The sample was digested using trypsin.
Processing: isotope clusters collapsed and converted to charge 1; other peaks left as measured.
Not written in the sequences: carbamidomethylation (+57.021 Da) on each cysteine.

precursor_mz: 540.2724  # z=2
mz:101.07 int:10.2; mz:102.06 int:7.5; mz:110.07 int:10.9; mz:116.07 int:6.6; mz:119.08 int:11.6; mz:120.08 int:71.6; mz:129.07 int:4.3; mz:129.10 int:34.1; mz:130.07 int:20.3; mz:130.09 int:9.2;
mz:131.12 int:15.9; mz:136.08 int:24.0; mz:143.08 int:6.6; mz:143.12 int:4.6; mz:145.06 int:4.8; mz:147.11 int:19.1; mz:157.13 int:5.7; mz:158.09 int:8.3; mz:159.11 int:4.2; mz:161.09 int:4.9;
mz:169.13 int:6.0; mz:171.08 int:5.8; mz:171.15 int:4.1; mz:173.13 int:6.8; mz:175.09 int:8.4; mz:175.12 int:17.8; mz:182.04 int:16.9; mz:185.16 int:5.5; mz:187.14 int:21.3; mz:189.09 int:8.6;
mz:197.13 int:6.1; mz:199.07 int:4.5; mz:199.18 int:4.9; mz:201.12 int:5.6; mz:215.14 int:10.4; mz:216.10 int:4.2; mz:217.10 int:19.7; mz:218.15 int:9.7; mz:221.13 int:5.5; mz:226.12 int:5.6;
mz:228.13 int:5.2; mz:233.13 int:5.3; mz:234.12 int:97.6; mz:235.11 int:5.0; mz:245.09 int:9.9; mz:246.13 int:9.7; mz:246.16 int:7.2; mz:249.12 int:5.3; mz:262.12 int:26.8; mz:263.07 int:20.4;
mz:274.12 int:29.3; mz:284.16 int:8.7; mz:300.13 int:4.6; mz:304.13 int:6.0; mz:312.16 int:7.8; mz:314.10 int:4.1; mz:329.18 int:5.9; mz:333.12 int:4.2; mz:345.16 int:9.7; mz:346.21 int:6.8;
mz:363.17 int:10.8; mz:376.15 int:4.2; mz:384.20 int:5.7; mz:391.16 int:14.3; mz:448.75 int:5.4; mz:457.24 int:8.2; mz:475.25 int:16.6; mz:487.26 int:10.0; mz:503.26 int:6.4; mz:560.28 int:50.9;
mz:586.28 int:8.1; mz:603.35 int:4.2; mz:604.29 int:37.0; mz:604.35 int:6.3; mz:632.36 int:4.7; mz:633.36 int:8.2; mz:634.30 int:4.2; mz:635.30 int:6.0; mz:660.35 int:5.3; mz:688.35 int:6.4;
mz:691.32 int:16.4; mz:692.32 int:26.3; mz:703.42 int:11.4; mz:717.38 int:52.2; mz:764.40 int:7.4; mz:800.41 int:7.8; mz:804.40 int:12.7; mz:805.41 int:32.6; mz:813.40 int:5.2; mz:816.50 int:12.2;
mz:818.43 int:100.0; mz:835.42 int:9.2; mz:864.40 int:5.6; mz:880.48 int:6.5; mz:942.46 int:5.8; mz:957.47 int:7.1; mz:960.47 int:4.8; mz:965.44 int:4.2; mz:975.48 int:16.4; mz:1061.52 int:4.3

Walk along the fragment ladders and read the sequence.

Since the precursor at m/z 540.2724 has charge 2+, its neutral mass is 1078.530 Da.

y series, read from the C-terminus, beginning at water plus a proton (19.018):
y1 147.11: +128.09 = K
y2 218.15: +71.04 = A
y3 346.21: +128.06 = Q
y4 475.25: +129.04 = E
y5 604.29: +129.04 = E
y6 717.38: +113.09 = L/I
y7 818.43: +101.05 = T
The whole peptide (MH+) lies 261.11 above the last y ion, matching maybe F + N; order not shown

Beginning at a proton (1.007), read the b ions from the N-terminus:
b2 262.12: +261.11 = maybe F + N; order not shown
b3 363.17: +101.05 = T

Sequence with mass gaps: (261.11 Da)TLEEQAK. Leu and Ile weigh the same, so both are written L.

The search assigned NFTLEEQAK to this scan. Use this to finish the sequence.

261.11: NF, 261.111 by calculation
Whole peptide: calculated 1078.529 Da, measured 1078.530.

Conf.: 0.99
Ions assigned: 818.43 y(7) | 234.12 a(2) | 120.08 immonium F | 717.38 y(6) | 604.29 y(5) | 129.10 y(1)-H2O | 262.12 b(2) | 147.11 y(1) | 475.25 y(4) | 363.17 b(3) | 101.07 immonium Q | 245.09 b(2)-NH3 | 218.15 y(2) | 345.16 b(3)-H2O | 130.09 y(1)-NH3 | 457.24 y(4)-H2O | 586.28 y(5)-H2O | 800.41 y(7)-H2O | 102.06 immonium E | 346.21 y(3) | 329.18 y(3)-NH3 | 201.12 y(2)-NH3